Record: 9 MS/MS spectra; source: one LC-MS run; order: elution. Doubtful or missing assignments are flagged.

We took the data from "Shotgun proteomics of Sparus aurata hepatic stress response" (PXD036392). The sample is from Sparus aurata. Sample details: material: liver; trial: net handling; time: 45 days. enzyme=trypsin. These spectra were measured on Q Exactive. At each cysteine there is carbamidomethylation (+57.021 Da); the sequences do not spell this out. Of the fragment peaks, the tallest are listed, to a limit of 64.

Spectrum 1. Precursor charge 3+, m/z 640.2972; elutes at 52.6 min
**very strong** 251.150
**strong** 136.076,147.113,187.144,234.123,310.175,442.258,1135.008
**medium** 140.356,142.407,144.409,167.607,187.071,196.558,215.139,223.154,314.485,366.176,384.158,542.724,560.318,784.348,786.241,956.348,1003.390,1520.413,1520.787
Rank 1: LHYQDCGEQLDHIYK
Posterior probability: 0.90
PTMs: only the fixed ones; Molecular formula: C84H123N23O27S; Intensity explained: 38%; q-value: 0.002; Species: Sparus aurata; Observed mass: 1917.870 Da
Identified fragments:
y(1) 147.113
y(2) 310.175
y(4) 560.318
b(2) 251.150
b(8) 1003.390
a(2) 223.154
LDH internal 366.176
Imm-Y 136.076

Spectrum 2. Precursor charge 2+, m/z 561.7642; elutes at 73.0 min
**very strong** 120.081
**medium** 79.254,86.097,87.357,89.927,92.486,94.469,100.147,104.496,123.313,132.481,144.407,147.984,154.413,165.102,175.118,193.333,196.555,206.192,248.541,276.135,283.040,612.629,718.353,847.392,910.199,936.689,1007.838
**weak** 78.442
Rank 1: FQEWLEDR
Posterior probability: 0.90
PTMs: none; Molecular formula: C51H71N13O16; Intensity explained: 41%; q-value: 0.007; Species: Sparus aurata; Observed mass: 1121.514 Da
Identified fragments:
y(1) 175.118
y(5) 718.353
y(6) 847.392
b(2) 276.135
Imm-L/I 86.097
Imm-F 120.081

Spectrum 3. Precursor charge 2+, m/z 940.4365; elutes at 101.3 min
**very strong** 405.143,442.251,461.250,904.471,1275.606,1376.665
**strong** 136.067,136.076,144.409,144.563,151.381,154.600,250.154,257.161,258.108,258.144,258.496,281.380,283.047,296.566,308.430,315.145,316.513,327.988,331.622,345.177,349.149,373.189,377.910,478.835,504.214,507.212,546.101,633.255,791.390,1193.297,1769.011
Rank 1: MGTDVTDQQLGCLWQK
Posterior probability: 0.90
PTMs: only the fixed ones; Molecular formula: C79H126N22O27S2; Intensity explained: 31%; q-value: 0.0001; Species: Sparus aurata; Observed mass: 1878.858 Da
Identified fragments:
y(3) 461.250
y(6) 791.390
y(7) 904.471
y(10) 1275.606
y(11) 1376.665
b(4) 405.143
b(5) 504.214
y(2)-H2O 257.161
y(2)-NH3 258.144

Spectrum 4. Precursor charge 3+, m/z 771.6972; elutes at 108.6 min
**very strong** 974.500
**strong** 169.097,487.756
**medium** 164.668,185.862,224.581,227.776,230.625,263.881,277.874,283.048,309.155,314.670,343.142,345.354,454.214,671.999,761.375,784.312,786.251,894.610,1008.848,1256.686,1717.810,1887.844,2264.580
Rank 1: MNPVFDEPPNPTNVEDTLQR
Posterior probability: 0.60
Observed mass: 2312.070 Da
Identified fragments:
y(6) 761.375
y(8) 974.500
y(8) 2+ 487.756
b(3) 343.142
PPN internal 309.155

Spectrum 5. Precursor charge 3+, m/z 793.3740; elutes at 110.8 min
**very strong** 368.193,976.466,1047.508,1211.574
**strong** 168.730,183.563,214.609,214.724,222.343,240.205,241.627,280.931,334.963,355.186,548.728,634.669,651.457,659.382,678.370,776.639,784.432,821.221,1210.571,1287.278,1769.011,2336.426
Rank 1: AGANVMQTFTFYASDDKLENR
Posterior probability: 0.60
Observed mass: 2377.100 Da
Identified fragments:
y(5) 659.382
y(8) 976.466
y(9) 1047.508
y(10) 1210.571
y(10) isotope 1211.574

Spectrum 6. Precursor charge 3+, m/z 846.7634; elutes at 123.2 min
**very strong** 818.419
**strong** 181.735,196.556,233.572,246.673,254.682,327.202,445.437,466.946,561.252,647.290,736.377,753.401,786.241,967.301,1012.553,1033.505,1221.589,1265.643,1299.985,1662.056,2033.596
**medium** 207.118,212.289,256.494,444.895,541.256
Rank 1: QLLHNFPPEQLTSSGAPFWSGPK
Posterior probability: 0.60
Observed mass: 2537.268 Da
Identified fragments:
y(7) 818.419
y(10) 1033.505
y(12) 1221.589
b(6) 753.401
b(6)-NH3 736.377

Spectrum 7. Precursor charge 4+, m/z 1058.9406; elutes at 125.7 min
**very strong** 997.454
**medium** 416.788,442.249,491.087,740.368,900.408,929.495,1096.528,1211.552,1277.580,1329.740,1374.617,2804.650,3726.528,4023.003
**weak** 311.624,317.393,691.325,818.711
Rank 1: NEPDNHQSGGPEGEDCAVVNSYSQTWYDVPCSFAYPR
Posterior probability: 0.60
Observed mass: 4231.733 Da
Identified fragments:
y(6) 740.368
y(7) 900.408
y(8) 997.454
y(9) 1096.528
y(10) 1211.552
y(11) 1374.617

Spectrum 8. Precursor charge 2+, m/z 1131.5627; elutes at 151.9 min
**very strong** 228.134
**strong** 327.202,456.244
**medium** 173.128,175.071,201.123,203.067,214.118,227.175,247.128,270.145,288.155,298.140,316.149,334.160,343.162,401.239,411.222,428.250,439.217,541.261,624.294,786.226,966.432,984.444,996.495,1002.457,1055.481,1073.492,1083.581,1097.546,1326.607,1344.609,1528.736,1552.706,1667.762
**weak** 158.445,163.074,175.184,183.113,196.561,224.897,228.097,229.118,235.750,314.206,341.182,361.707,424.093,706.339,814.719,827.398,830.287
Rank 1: INVEPDGTGLTCSLASSILSDL
Posterior probability: 0.90
PTMs: only the fixed ones; Molecular formula: C95H160N24O37S; Intensity explained: 67%; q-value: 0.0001; Species: Sparus aurata; Observed mass: 2261.111 Da
Identified fragments:
y(2) 247.128
y(3) 334.160
b(2) 228.134
b(3) 327.202
b(4) 456.244
b(10) 996.495
b(11) 1097.546
b(13) 1344.609
b(15) 1528.736
y(2)-H2O 229.118
y(3)-H2O 316.149
b(4)-NH3 439.217
b(13)-H2O 1326.607
a(4) 428.250
SL-CO internal 173.128
SS internal 175.071
SL-H2O internal 183.113
SL internal 201.123
SD internal 203.067
NV internal 214.118
IL internal 227.175
SSI-H2O internal 270.145
SSI internal 288.155
SIL internal 314.206
NVE internal 343.162
SSIL internal 401.239
PDGTGL internal 541.261

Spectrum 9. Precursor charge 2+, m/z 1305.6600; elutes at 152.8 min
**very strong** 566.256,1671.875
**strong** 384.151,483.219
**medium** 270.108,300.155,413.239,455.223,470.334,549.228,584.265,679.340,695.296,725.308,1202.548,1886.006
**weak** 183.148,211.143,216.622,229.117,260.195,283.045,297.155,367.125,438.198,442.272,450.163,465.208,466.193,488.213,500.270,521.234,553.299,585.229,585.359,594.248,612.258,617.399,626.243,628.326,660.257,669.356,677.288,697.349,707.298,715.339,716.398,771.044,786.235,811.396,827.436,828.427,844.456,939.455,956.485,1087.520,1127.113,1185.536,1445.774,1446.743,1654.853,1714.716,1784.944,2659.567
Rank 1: [Acetyl]-AEPGDNVTIPEFNNLLQMDPLLK
Posterior probability: 0.90
PTMs: acetylation on the N-terminus; Molecular formula: C116H184N28O38S; Intensity explained: 47%; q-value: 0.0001; Species: Sparus aurata; Observed mass: 2609.305 Da
Identified fragments:
y(2) 260.195
y(4) 470.334
y(5) 585.359
y(6) 716.398
y(7) 844.456
y(12) 1445.774
y(14) 1671.875
y(15) 1784.944
y(16) 1886.006
b(6) 626.243
b(7) 725.308
y(7)-NH3 827.436
y(14)-NH3 1654.853
b(7)-H2O 707.298
PGD internal 270.108
PGDN internal 384.151
PGDNV internal 483.219
PEFN internal 488.213
PGDNVT internal 584.265
PEFNNL internal 715.339